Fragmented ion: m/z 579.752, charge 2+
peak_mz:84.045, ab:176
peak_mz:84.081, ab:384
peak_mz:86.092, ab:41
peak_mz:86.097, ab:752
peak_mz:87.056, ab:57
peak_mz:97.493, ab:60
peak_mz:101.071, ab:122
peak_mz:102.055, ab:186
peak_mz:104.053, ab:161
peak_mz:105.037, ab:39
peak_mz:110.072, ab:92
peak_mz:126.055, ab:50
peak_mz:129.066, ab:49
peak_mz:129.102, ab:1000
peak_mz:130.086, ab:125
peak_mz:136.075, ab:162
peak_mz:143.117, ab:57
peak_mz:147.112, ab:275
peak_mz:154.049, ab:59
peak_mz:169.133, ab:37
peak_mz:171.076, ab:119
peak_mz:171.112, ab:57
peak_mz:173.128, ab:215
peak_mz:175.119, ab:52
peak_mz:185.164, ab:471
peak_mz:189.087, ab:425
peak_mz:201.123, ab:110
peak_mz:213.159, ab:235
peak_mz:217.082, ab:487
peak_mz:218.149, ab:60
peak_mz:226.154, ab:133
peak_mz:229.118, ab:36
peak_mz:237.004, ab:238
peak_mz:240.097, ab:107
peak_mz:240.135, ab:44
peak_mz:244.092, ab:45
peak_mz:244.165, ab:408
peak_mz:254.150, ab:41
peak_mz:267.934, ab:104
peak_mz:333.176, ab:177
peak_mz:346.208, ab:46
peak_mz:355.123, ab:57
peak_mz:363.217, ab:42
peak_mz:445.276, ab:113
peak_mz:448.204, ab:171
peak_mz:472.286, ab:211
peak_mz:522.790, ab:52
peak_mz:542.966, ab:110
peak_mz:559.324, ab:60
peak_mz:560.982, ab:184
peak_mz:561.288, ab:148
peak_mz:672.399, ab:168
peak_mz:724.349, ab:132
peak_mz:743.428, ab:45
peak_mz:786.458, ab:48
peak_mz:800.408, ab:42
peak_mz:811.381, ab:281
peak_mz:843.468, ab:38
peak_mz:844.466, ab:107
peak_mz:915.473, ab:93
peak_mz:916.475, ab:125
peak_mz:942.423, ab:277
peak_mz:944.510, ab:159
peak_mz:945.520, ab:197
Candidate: SEMSYIDGEK
Estimated confidence: 0.99
Mods: none
Chemical formula: C48H75N11O20S
Calculated mass: 1157.4911 Da
Intensity explained: 51%
Bond coverage: 7 of 9
Neutral mass: 1157.489 Da
Stretches of unproven order: S1-E2, G8-E9
Peak assignments:
peak_mz:84.045, ab:176, ion:imm E-H2O
peak_mz:84.081, ab:384, ion:imm K-NH3
peak_mz:86.092, ab:41, ion:n/a
peak_mz:86.097, ab:752, ion:imm L/I
peak_mz:87.056, ab:57, ion:n/a
peak_mz:97.493, ab:60, ion:n/a
peak_mz:101.071, ab:122, ion:n/a
peak_mz:102.055, ab:186, ion:imm E
peak_mz:104.053, ab:161, ion:imm M
peak_mz:105.037, ab:39, ion:n/a
peak_mz:110.072, ab:92, ion:n/a
peak_mz:126.055, ab:50, ion:n/a
peak_mz:129.066, ab:49, ion:n/a
peak_mz:129.102, ab:1000, ion:y(1)-H2O
peak_mz:130.086, ab:125, ion:y(1)-NH3
peak_mz:136.075, ab:162, ion:imm Y
peak_mz:143.117, ab:57, ion:n/a
peak_mz:147.112, ab:275, ion:y(1)
peak_mz:154.049, ab:59, ion:n/a
peak_mz:169.133, ab:37, ion:n/a
peak_mz:171.076, ab:119, ion:n/a
peak_mz:171.112, ab:57, ion:n/a
peak_mz:173.128, ab:215, ion:n/a
peak_mz:175.119, ab:52, ion:n/a
peak_mz:185.164, ab:471, ion:n/a
peak_mz:189.087, ab:425, ion:a(2)
peak_mz:201.123, ab:110, ion:n/a
peak_mz:213.159, ab:235, ion:n/a
peak_mz:217.082, ab:487, ion:b(2)
peak_mz:218.149, ab:60, ion:n/a
peak_mz:226.154, ab:133, ion:n/a
peak_mz:229.118, ab:36, ion:n/a
peak_mz:237.004, ab:238, ion:n/a
peak_mz:240.097, ab:107, ion:n/a
peak_mz:240.135, ab:44, ion:n/a
peak_mz:244.092, ab:45, ion:n/a
peak_mz:244.165, ab:408, ion:n/a
peak_mz:254.150, ab:41, ion:n/a
peak_mz:267.934, ab:104, ion:n/a
peak_mz:333.176, ab:177, ion:y(3)
peak_mz:346.208, ab:46, ion:n/a
peak_mz:355.123, ab:57, ion:n/a
peak_mz:363.217, ab:42, ion:n/a
peak_mz:445.276, ab:113, ion:n/a
peak_mz:448.204, ab:171, ion:y(4)
peak_mz:472.286, ab:211, ion:n/a
peak_mz:522.790, ab:52, ion:n/a
peak_mz:542.966, ab:110, ion:n/a
peak_mz:559.324, ab:60, ion:n/a
peak_mz:560.982, ab:184, ion:n/a
peak_mz:561.288, ab:148, ion:y(5)
peak_mz:672.399, ab:168, ion:n/a
peak_mz:724.349, ab:132, ion:y(6)
peak_mz:743.428, ab:45, ion:n/a
peak_mz:786.458, ab:48, ion:n/a
peak_mz:800.408, ab:42, ion:n/a
peak_mz:811.381, ab:281, ion:y(7)
peak_mz:843.468, ab:38, ion:n/a
peak_mz:844.466, ab:107, ion:n/a
peak_mz:915.473, ab:93, ion:n/a
peak_mz:916.475, ab:125, ion:n/a
peak_mz:942.423, ab:277, ion:y(8)
peak_mz:944.510, ab:159, ion:n/a
peak_mz:945.520, ab:197, ion:n/a
Probable second peptide in the scan: VLTGNLNVQAK, charge 2, m/z 578.84; its peaks: 213.159 is b(2), 218.149 is y(2), 346.208 is y(3), 445.276 is y(4), 672.399 is y(6), 843.468 is y(8), 944.510 is y(9)

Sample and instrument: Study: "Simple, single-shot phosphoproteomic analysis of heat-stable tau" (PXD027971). The study covers Macaca mulatta and Rattus norvegicus. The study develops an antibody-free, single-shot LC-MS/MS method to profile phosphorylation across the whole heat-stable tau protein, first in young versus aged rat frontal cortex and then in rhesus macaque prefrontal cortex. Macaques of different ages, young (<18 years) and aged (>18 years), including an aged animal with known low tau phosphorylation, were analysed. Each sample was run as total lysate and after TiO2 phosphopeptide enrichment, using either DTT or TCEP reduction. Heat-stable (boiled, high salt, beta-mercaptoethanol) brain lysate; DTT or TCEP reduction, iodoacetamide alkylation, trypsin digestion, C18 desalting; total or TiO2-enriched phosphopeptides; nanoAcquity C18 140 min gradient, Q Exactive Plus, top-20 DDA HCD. Experimental condition: material: dorsolateral prefrontal cortex; time: 19.5 years of age; age group: aged, low tau phosphorylation; extract: heat-stable fraction, total lysate (unenriched). Peptides were generated by digestion with trypsin.